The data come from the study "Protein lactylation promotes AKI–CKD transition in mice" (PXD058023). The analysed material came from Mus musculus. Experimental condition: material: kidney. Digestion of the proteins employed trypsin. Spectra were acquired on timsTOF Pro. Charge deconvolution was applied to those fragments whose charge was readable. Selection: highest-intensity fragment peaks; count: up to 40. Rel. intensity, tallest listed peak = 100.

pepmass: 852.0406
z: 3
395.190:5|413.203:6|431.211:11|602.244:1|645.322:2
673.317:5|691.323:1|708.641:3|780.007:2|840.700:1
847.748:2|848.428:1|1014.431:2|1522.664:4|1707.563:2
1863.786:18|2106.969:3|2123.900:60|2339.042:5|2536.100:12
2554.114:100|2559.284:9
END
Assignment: ESK(+86.04)PYPEDPSC(+57.02)TMTEFHSTPK
P(correct): 40%
Fragment ions: 1522.664 -> y13, 1863.786 -> y16, 2123.900 -> y18, 708.641 -> y18^3, 431.211 -> b3, 691.323 -> b5, 413.203 -> b3-H2O, 673.317 -> b5-H2O, 1014.431 -> b8-H2O, 2554.114 -> precursor, 602.244 -> int. PYPED